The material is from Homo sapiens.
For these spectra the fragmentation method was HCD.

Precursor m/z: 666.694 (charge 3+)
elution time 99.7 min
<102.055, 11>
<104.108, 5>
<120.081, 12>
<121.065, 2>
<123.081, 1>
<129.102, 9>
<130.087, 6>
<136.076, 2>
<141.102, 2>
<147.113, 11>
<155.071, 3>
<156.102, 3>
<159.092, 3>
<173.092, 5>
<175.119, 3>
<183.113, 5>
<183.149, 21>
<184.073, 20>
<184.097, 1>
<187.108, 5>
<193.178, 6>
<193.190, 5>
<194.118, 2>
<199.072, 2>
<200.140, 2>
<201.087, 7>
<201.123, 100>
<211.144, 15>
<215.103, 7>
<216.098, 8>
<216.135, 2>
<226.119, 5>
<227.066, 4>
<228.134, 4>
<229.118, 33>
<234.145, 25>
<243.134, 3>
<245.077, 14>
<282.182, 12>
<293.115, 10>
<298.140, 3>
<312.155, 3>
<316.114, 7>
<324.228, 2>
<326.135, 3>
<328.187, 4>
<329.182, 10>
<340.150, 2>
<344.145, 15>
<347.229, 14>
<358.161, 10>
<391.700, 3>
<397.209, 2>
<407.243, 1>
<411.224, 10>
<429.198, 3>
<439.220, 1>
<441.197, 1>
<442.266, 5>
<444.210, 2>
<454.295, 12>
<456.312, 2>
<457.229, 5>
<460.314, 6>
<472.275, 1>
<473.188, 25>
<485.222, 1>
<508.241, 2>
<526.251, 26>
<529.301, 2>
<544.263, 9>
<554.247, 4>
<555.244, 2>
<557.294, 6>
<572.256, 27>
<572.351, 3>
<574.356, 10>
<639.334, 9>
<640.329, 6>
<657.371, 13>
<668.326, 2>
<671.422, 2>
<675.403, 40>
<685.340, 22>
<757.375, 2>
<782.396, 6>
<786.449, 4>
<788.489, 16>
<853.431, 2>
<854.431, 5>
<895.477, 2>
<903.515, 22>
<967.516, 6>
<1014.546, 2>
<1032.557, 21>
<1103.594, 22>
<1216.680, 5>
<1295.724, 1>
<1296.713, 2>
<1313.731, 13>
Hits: {"DLEDVLPLAEDITNILSK": "99%"}
Modified residues: none | Bonds covered: 16 of 17 | Protein's organism: Homo sapiens | Order taken from the database: D1-L2
Interpreted peaks:
102.055: Imm-E
129.102: y1-H2O
130.087: y1-NH3
147.113: y1
173.092: internal-AE-CO
183.149: internal-LP-CO
187.108: internal-DV-CO
200.140: internal-NI-CO
201.087: internal-AE
201.123: a2
211.144: internal-LP
215.103: internal-DV
216.098: internal-TN
216.135: y2-H2O
227.066: internal-ED-H2O
228.134: internal-NI
229.118: b2
234.145: y2
243.134: internal-LE
245.077: internal-ED
282.182: internal-PLA
316.114: internal-AED
324.228: internal-LPL
326.135: internal-EDV-H2O
328.187: internal-DVL
329.182: internal-ITN
340.150: b3-H2O
344.145: internal-EDV
347.229: y3
358.161: b3
411.224: internal-PLAE
429.198: internal-LAED
442.266: internal-ITNI
444.210: internal-DITN
457.229: internal-LEDV
460.314: y4
473.188: b4
526.251: internal-PLAED
544.263: a5
554.247: b5-H2O
572.256: b5
574.356: y5
639.334: internal-PLAEDI
657.371: y12^2+
675.403: y6
685.340: b6
782.396: b7
788.489: y7
895.477: b8
903.515: y8
1014.546: y9-H2O
1032.557: y9
1103.594: y10
1216.680: y11
1295.724: y12-H2O
1296.713: y12-NH3
1313.731: y12